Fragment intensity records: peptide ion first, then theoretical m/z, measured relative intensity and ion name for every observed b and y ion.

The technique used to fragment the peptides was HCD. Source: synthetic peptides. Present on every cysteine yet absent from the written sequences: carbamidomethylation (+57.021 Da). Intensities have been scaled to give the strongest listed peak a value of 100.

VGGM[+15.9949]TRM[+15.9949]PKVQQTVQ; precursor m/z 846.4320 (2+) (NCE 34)
m=147.0764 h=100 (y1); m=157.0972 h=11 (b2)
m=214.1186 h=21 (b3); m=246.1448 h=44 (y2)
m=347.1925 h=11 (y3); m=361.1540 h=15 (b4)
m=383.1727 h=3 (b7(2+)); m=462.2017 h=5 (b5)
m=475.2511 h=16 (y4); m=495.7466 h=18 (b9(2+))
m=545.2808 h=21 (b10(2+)); m=603.3097 h=15 (y5)
m=618.3028 h=44 (b6); m=673.3394 h=37 (b12(2+))
m=723.8632 h=29 (b13(2+)); m=765.3382 h=40 (b7)
m=773.3975 h=27 (b14(2+)); m=796.8978 h=11 (y14(2+))
m=990.4860 h=18 (b9)

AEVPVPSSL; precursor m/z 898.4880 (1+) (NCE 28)
m=201.0870 h=5 (b2); m=219.1339 h=2 (y2)
m=300.1554 h=8 (b3); m=306.1660 h=2 (y3)
m=397.2082 h=17 (b4); m=403.2187 h=100 (y4)
m=496.2766 h=8 (b5); m=502.2871 h=1 (y5)
m=599.3399 h=33 (y6); m=698.4083 h=4 (y7)

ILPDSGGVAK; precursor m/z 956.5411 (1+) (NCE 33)
m=147.1128 h=3 (y1); m=218.1499 h=9 (y2)
m=227.1754 h=2 (b2); m=317.2183 h=6 (y3)
m=374.2398 h=11 (y4); m=431.2613 h=12 (y5)
m=518.2933 h=38 (y6); m=633.3203 h=4 (y7)
m=640.3301 h=5 (b7); m=730.3730 h=100 (y8)
m=739.3985 h=9 (b8); m=810.4356 h=3 (b9)
m=843.4570 h=12 (y9)

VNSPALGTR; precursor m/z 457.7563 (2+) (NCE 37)
m=175.1190 h=23 (y1); m=214.1186 h=52 (b2)
m=276.1666 h=3 (y2); m=301.1506 h=8 (b3)
m=307.6847 h=27 (y6(2+)); m=333.1881 h=35 (y3)
m=351.2007 h=2 (y7(2+)); m=446.2722 h=48 (y4)
m=517.3093 h=59 (y5); m=614.3621 h=100 (y6)
m=701.3940 h=66 (y7); m=815.4370 h=26 (y8)